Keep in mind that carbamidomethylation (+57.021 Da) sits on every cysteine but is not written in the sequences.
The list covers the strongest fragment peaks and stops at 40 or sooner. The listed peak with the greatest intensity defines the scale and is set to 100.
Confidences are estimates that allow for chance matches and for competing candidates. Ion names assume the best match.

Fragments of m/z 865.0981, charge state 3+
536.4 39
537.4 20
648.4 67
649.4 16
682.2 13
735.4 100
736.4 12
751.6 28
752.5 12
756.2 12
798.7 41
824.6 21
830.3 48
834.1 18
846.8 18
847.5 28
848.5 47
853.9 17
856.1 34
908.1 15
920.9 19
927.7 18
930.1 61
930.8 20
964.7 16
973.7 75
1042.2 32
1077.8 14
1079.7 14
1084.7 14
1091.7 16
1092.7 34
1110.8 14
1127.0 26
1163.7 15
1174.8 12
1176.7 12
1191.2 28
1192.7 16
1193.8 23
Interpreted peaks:
648.4 y5
735.4 y6 +S
848.5 y7 +I
1092.7 y9 +DE
1163.7 y10 +A
1091.7 b10
751.6 b14²⁺
930.1 b17²⁺ +DEI
973.7 b18²⁺ +S
1079.7 b20²⁺ +PD
964.7 b18-H2O²⁺
649.4 y5+i
736.4 y6+i
Sequences that fit: {"IEFGKTETGQILLADEISPDTCR": "very likely, 90%"}
Modifications: only the fixed ones | Monoisotopic mass: 2592.2741 Da | Precursor mass error: -0.6 ppm | Intensity explained: 46% | Taxon: Staphylococcus aureus

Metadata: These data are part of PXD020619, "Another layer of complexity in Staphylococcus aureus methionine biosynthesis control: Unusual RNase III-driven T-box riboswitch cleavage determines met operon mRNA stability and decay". Species: Staphylococcus aureus subsp. aureus str. Newman. Conditions of this sample: strain: Newman; material: cells; medium: chemically defined medium without methionine; treatment: methionine addition after methionine deprivation; dose: 10 mM methionine. Protease for the digest: trypsin. Low-resolution MS/MS; allow 0.5 m/z on fragment masses.